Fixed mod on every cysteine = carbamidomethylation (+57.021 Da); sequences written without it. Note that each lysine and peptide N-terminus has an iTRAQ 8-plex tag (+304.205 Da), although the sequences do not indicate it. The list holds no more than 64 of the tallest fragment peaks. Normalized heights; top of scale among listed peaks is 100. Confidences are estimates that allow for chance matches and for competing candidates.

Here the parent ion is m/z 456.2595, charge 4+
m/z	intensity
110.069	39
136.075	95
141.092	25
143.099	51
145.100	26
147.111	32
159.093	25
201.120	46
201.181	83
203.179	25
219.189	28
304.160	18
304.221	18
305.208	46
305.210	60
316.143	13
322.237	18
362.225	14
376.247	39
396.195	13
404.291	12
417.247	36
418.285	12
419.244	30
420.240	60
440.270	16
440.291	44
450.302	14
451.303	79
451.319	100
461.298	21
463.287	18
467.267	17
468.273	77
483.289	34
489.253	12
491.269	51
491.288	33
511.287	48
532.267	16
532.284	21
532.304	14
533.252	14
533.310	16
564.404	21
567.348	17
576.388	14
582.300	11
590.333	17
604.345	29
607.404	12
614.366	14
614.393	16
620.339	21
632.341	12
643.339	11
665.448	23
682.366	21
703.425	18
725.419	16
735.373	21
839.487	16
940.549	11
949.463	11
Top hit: YVDTVTPQYK
Certainty: 99%
Elemental formula: C70[13C]14H132N18[15N]2O24
Monoisotopic mass: 1821.0134 Da
Error: -2.5 ppm
Explained intensity: 32%
Cleavages seen: 7 of 9
Species: Arachis hypogaea
Marked peaks: {"immonium Y": 136.08, "whole tag": 305.21, "y4++": 420.24, "a1": 440.29, "y1": 451.32, "b1": 468.27, "y6-H2O++": 511.29, "b2": 567.35, "y2": 614.39, "b3": 682.37, "y3-NH3": 725.42, "y4": 839.49, "y5": 940.55}

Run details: The sample was obtained from Arachis hypogaea. For digestion, trypsin was used. The instrument was TripleTOF 5600.